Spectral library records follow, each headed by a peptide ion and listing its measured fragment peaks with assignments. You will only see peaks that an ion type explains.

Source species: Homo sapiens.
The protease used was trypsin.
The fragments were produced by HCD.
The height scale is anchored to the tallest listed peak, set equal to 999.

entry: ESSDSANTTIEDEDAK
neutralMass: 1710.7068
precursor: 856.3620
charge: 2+
peaks:
  129.102: 155  # y1-H2O
  130.087: 99  # y1-NH3
  147.113: 160  # y1
  189.088: 135  # a2
  199.072: 185  # b2-H2O
  203.066: 148  # int(SD)
  217.082: 186  # b2
  218.149: 282  # y2
  272.088: 206  # int(SSD-H2O)
  286.103: 176  # b3-H2O
  290.097: 211  # int(SSD)
  333.176: 243  # y3
  401.131: 233  # b4-H2O
  462.219: 276  # y4
  488.164: 403  # b5-H2O
  577.247: 453  # y5
  688.272: 156  # y6-H2O
  706.289: 819  # y6
  819.372: 501  # y7
  920.419: 832  # y8
  1003.448: 116  # y9-H2O
  1021.469: 677  # y9
  1118.495: 304  # y10-NH3
  1135.510: 999  # y10
  1206.552: 584  # y11
  1293.575: 346  # y12
  1495.634: 106  # y14
Confidence in the match: 99%

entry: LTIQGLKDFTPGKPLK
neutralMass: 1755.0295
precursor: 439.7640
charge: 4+
peaks:
  101.071: 161  # imm(Q)
  120.081: 202  # imm(F)
  129.102: 447  # y1-H2O
  130.086: 92  # y1-NH3
  147.113: 183  # y1
  183.149: 76  # int(PL-CO)
  187.144: 999  # a2
  197.128: 78  # b2-H2O
  211.144: 74  # int(PL)
  215.139: 273  # b2
  242.150: 76  # int(IQ)
  283.176: 134  # int(PGK)
  299.171: 69  # int(IQG)
  320.212: 305  # y6++
  357.249: 399  # y3
  493.316: 74  # int(PGKPL)
  542.365: 81  # y5
  639.419: 632  # y6
  650.882: 133  # y12++
  705.910: 122  # y13-H2O++
  706.403: 253  # y13-NH3++
  714.915: 132  # y13++
  1002.567: 80  # y9
Confidence in the match: 99%

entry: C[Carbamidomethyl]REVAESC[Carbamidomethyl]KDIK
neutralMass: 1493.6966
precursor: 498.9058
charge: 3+
peaks:
  102.055: 161  # imm(E)
  129.102: 655  # y1-H2O
  130.086: 223  # y1-NH3
  133.043: 94  # a1
  147.113: 492  # y1
  201.086: 41  # int(AE)
  242.186: 92  # y2-H2O
  260.197: 760  # y2
  289.132: 44  # int(C[Carbamidomethyl]K)
  375.223: 44  # y3
  375.695: 55  # y6++
  404.159: 68  # int(C[Carbamidomethyl]KD)
  418.186: 41  # a3
  446.181: 165  # b3
  491.191: 124  # int(SC[Carbamidomethyl]KD)
  492.904: 40  # precursor-H2O+++
  493.240: 56  # precursor-H2O+++ iso1
  503.318: 52  # y4
  517.251: 74  # a4
  545.249: 286  # b4
  588.293: 58  # a5
  609.255: 197  # b10-H2O++
  616.286: 320  # b5
  618.261: 999  # b10++
  663.347: 61  # y5
  674.802: 56  # b11++
  745.329: 276  # b6
  750.381: 157  # y6
  814.344: 44  # b7-H2O
  832.366: 98  # b7
  879.425: 65  # y7
  992.392: 95  # b8
Confidence in the match: 99%

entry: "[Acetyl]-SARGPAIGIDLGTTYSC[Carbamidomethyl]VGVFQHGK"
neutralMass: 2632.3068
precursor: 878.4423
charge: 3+
peaks:
  136.076: 398  # imm(Y)
  204.134: 194  # y2
  229.118: 98  # int(ID)
  286.139: 303  # int(GID)
  341.193: 374  # y3
  376.706: 96  # b8++
  399.224: 93  # int(IGID)
  433.248: 103  # b9++
  452.221: 93  # y4-NH3
  469.251: 131  # y4
  490.761: 100  # b10++
  547.303: 114  # b11++
  559.773: 120  # y10++
  575.814: 141  # b12++
  582.299: 330  # b6
  616.320: 390  # y5
  667.856: 347  # b14-H2O++
  691.829: 93  # y12++
  695.382: 686  # b7
  715.388: 110  # y6
  752.404: 414  # b8
  772.409: 732  # y7
  865.488: 381  # b9
  871.477: 264  # y8
  872.770: 101  # precursor-NH3+++
  980.514: 999  # b10
  1031.508: 297  # y9
  1093.599: 286  # b11
  1118.540: 605  # y10
  1150.620: 303  # b12
  1251.670: 142  # b13
  1281.603: 336  # y11
  1334.706: 128  # b14-H2O
  1352.716: 149  # b14
  1382.652: 184  # y12
  1540.722: 147  # y14
Confidence in the match: 99%

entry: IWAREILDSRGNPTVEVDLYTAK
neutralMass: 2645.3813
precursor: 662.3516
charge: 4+
peaks:
  102.055: 165  # imm(E)
  129.102: 134  # y1-H2O
  136.075: 150  # imm(Y)
  147.112: 160  # y1
  201.123: 177  # y2-NH3
  218.149: 185  # y2
  229.118: 155  # int(LD)
  272.175: 160  # a2
  300.170: 133  # b2
  319.197: 360  # y3
  482.260: 343  # y4
  656.349: 105  # b5
  706.374: 999  # b12++
  710.372: 560  # y6
  769.432: 152  # b6
  783.080: 162  # y21+++
  791.427: 157  # y7-H2O
  796.419: 539  # b14-H2O++
  805.424: 476  # b14++
  809.438: 372  # y7
  845.104: 172  # y22+++
  845.438: 294  # y22+++ iso1
  854.958: 296  # b15++
  919.480: 407  # b16++
  938.481: 542  # y8
  997.545: 262  # b8
  1037.548: 240  # y9
Confidence in the match: 99%